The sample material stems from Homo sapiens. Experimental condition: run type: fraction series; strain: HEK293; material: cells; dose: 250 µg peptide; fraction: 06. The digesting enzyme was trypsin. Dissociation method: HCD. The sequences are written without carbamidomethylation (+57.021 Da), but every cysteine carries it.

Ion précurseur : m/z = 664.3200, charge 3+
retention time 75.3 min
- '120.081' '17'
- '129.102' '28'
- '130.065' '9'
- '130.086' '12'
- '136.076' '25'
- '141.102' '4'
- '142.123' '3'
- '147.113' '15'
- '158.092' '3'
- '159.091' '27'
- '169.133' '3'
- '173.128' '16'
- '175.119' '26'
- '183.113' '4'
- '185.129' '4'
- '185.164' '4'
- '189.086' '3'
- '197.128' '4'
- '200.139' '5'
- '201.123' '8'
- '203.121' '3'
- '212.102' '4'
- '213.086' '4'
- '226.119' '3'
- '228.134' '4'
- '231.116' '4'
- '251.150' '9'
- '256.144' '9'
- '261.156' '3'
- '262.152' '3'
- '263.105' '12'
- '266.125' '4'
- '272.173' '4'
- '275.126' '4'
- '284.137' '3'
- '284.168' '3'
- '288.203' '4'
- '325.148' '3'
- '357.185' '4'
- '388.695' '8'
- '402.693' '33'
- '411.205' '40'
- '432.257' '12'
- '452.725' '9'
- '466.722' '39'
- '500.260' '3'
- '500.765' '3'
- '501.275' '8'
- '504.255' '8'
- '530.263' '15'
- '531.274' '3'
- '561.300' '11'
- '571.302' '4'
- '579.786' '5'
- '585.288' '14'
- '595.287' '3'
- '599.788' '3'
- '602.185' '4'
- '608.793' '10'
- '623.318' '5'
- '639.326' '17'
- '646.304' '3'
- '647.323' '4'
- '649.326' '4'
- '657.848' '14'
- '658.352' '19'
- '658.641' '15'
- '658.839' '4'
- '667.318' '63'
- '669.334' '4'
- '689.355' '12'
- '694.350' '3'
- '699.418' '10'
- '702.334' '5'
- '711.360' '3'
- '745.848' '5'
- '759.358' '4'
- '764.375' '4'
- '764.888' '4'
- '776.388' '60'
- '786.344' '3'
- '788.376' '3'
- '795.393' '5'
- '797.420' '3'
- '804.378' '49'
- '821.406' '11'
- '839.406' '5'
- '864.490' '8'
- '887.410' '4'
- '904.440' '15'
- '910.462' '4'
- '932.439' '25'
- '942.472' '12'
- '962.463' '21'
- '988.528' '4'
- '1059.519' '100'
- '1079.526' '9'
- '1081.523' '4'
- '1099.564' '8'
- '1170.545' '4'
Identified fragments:
1059.52  y9
667.32  b5
776.39  y7
804.38  b6
466.72  b7^2
402.69  b6^2
159.09  imm(W)
175.12  y1
932.44  b7
136.08  imm(Y)
962.46  y8
120.08  imm(F)
639.33  a5
904.44  a7
658.64  precursor-NH3^3
530.26  y9^2
585.29  y10-H2O^2
689.36  y6
432.26  y4
561.30  y5
256.14  internal-PW-CO
504.26  b4
388.70  y7^2
759.36  y7-NH3
266.13  internal-HQ
1170.55  y10-NH3
357.19  b3
226.12  internal-QP
158.09  y1-NH3
284.14  internal-PW
262.15  y2
Match: RAEFYHQPWSQEAVSR, probability 99%
Calculated mass: 1989.9446 Da | Error: -3.2 ppm | Neutral mass: 1989.938 Da | Residues whose order the peaks leave open: R1-E3, A13-V14